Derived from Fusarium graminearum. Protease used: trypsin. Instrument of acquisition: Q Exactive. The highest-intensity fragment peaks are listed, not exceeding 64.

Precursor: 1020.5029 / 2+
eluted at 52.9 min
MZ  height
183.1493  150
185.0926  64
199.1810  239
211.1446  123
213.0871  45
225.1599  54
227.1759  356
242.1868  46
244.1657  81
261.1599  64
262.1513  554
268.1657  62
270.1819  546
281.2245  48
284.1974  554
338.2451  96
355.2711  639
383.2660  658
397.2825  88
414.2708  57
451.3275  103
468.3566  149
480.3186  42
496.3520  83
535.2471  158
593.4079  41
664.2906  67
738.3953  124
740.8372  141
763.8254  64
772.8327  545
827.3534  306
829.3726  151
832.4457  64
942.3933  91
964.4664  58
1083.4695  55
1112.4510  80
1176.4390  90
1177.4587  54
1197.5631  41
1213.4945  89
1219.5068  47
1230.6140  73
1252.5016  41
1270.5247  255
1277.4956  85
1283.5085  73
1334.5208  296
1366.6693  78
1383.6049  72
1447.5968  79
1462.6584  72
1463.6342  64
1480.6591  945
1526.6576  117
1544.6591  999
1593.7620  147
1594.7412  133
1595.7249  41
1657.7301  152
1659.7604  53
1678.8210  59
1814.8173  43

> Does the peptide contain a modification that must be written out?
Yes. On the peptide: oxidation on M11.

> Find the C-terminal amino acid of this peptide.
That is arginine (R).

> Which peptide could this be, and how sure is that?
ILGVLPLGTSM[Oxidation]DYESADSR - very high

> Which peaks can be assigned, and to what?
y2	262.1513
y5	535.2471
y6	664.2906
y7	827.3534
y10	1176.4390
y11	1277.4956
y12	1334.5208
y13	1447.5968
y14	1544.6591
y14 2+	772.8327
y15	1657.7301
y15 2+	829.3726
b2	227.1759
b3	284.1974
b4	383.2660
b5	496.3520
b6	593.4079
y10-CH4SO	1112.4510
y11-CH4SO	1213.4945
y12-CH4SO	1270.5247
y13-CH4SO	1383.6049
y14-CH4SO	1480.6591
y14-H2O	1526.6576
y14-CH4SO 2+	740.8372
y14-H2O 2+	763.8254
a2	199.1810
a4	355.2711
a5	468.3566
int LP-CO	183.1493
int LP	211.1446
int PLG	268.1657
int LGV	270.1819

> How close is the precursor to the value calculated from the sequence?
From the calculated m/z, 1020.5013, an error of +1.5 ppm follows.

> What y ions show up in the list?
y2, y5, y6, y7, y10, y11, y12, y13, y14 and y15.

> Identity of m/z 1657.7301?
That peak, m/z 1657.7301, is y15: the last 15 residues (LPLGTSMDYESADSR), charge 1+.